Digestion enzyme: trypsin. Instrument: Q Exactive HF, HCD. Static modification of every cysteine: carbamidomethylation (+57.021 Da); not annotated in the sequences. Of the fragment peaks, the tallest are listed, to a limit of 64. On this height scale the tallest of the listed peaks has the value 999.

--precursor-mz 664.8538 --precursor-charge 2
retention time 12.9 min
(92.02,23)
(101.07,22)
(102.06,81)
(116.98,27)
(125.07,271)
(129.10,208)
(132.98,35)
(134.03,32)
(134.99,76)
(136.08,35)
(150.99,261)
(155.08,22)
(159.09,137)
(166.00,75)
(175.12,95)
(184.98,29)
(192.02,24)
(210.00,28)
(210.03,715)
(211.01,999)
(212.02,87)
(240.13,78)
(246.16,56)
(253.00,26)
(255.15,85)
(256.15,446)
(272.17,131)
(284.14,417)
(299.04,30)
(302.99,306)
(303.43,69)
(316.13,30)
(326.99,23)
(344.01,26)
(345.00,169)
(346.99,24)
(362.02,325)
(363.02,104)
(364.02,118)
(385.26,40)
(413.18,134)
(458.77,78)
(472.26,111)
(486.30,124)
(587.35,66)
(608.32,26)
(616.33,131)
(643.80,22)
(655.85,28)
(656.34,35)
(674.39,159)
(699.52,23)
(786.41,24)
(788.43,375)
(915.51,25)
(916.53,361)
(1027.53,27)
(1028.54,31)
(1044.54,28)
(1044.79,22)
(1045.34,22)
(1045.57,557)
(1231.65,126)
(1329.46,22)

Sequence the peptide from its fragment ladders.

A precursor at m/z 664.8538 with charge 2+ means a neutral mass of 1327.693 Da.

y series (read from the C-terminus; start 19.018, water plus a proton):
y1 175.12: +156.10 = R
y2 272.17: +97.05 = P
y3 385.26: +113.09 = L/I
y4 486.30: +101.04 = T
y5 587.35: +101.05 = T
y6 674.39: +87.04 = S
y7 788.43: +114.04 = N
y8 916.53: +128.10 = K
y9 1045.57: +129.04 = E
y10 1231.65: +186.08 = W
Beyond the last y ion, up to the whole peptide (MH+): 97.05 = P

b series, N-terminal residue first, counted from a proton (1.007):
b2 284.14: +283.13 = possibly P + W
b3 413.18: +129.04 = E

The match is PWEKNSTTLPR (calculated mass 1327.688 Da). Telling L from I takes more than these masses.

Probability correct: 0.99
Peak assignments: 102.06 imm E, 159.09 imm W, 175.12 y1, 255.15 y2-NH3, 256.15 a2, 272.17 y2, 284.14 b2, 316.13 internal-WE, 385.26 y3, 413.18 b3, 458.77 y8++, 486.30 y4, 587.35 y5, 616.33 y10++, 655.85 precursor-H2O++, 656.34 precursor-NH3++, 674.39 y6, 788.43 y7, 916.53 y8, 1028.54 y9-NH3, 1045.57 y9, 1231.65 y10